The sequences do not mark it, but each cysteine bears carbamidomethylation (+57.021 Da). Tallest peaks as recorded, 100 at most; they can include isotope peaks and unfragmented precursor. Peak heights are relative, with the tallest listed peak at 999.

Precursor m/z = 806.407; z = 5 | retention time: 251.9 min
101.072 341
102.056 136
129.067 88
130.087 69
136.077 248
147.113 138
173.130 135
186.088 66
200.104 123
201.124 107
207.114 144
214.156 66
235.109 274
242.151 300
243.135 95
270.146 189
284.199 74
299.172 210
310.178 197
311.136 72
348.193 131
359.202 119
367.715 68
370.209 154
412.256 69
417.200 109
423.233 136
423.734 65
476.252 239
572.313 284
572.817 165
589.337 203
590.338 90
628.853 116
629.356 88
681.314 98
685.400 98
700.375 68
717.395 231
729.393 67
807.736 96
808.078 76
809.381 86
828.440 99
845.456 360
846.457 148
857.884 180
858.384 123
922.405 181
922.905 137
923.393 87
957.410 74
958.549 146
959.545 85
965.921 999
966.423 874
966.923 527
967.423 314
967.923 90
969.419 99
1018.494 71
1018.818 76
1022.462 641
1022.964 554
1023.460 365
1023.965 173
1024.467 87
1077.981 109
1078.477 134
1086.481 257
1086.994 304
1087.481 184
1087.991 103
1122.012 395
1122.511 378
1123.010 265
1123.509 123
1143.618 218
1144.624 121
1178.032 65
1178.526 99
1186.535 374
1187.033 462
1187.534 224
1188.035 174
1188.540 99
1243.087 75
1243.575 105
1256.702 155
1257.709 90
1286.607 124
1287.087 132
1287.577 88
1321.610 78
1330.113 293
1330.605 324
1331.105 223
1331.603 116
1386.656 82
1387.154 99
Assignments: y1 +K = 147.113, y2 +Y = 310.178, y6 = 809.381, y7 +C = 969.419, y13++ = 857.884, y14++ +E = 922.405, y15++ +S = 965.921, y16++ +L = 1022.462, y18++ +AQ = 1122.012, y19++ +E = 1186.535, y20++ +I = 1243.087, y22++ +SS = 1330.113, y23++ +I = 1386.656, b2 +YA = 235.109, b3 +L = 348.193, b4 +Q = 476.252, b5 +L = 589.337, b6 +Q = 717.395, b7 +Q = 845.456, b8 +I = 958.549, b10 +QG = 1143.618, b11 +L = 1256.702, y1-NH3 = 130.087, y15-NH3++ = 957.410, y17-NH3++ = 1077.981, b5-NH3 = 572.313, b6-NH3 = 700.375, a2 = 207.114, int. IS-CO = 173.130, int. QG = 186.088, int. AQ = 200.104, int. IS = 201.124, int. LQ-CO = 214.156, int. LQ = 242.151, int. IE = 243.135, int. GLI = 284.199, int. IQG = 299.172, int. QLQ = 370.209, int. IQGL = 412.256, int. SSIE = 417.200, immonium Q = 101.072, immonium E = 102.056, immonium Y = 136.077, b5 isotope = 590.338, b7 isotope = 846.457, y13++ isotope = 858.384, y14++ isotope = 922.905, b8 isotope = 959.545, y15++ isotope = 966.423, y15++ 2nd isotope = 966.923, y15++ 3rd isotope = 967.423, y16++ isotope = 1022.964, y16++ 2nd isotope = 1023.460, y16++ 3rd isotope = 1023.965, y17-NH3++ isotope = 1078.477, y18++ isotope = 1122.511, y18++ 2nd isotope = 1123.010, y18++ 3rd isotope = 1123.509, b10 isotope = 1144.624, y19++ isotope = 1187.033, y19++ 2nd isotope = 1187.534, y19++ 3rd isotope = 1188.035, b11 isotope = 1257.709, y22++ isotope = 1330.605, y22++ 2nd isotope = 1331.105, y22++ 3rd isotope = 1331.603, y23++ isotope = 1387.154
Matches:
- YALQLQQIQGLISSIEAQLSELRSEMECQNQEYK (very strong)
Modifications: only the fixed ones | Formula: C172H279N47O60S2 | Matched intensity: 80% | Bond coverage: 21 of 33 | Source protein: Keratin, type I cytoskeletal 13 (KRT13, P13646) | Position in protein: 356-389 | Measured neutral mass: 4026.999 Da | Stretches of unproven order: Y1-A2, Q9-G10, A17-Q18, L22-E27, Q29-E32

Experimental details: Taxonomy: Homo sapiens. Experimental condition: material: cell line; clinical group: cervical cancer; strain: ME180. enzyme=trypsin. Method used for fragmentation: HCD.